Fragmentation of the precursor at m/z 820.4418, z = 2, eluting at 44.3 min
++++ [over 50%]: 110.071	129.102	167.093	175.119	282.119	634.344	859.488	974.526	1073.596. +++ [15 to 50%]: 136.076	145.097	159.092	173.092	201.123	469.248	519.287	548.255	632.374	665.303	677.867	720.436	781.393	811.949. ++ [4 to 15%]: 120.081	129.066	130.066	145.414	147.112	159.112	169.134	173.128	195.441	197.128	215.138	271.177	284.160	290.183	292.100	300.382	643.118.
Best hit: TALSH[+57.0215]VDNLISGVTR
Probability correct: 90%
Mods: carbamidomethylation on H5
Molecular formula: C69H118N22O24
Calculated mass: 1638.8689 Da
Precursor error: +0.1 ppm
Cleavages seen: 9 of 14
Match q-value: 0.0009
Neutral mass: 1638.869 Da
Fragment annotation: 110.071 is imm(H), 145.097 is a2, 173.092 is b2, 173.128 is internal LS-28, 175.119 is y1, 201.123 is internal LS, 282.119 is internal SH[+57.0215], 519.287 is y5, 632.374 is y6, 634.344 is y11^2, 677.867 is y12^2, 781.393 is b7, 859.488 is y8, 974.526 is y9, 1073.596 is y10

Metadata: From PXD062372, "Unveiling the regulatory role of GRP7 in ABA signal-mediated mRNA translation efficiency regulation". Origin (species): Arabidopsis thaliana. Anti-FLAG immunoprecipitation from three-day-old seedlings; elution in SDS buffer, Coomassie gel, in-gel DTT reduction, iodoacetamide alkylation, trypsin digestion, acetonitrile peptide extraction; nanoLC-MS/MS on Q Exactive. Cleavage enzyme: trypsin. Fragmentation used: HCD.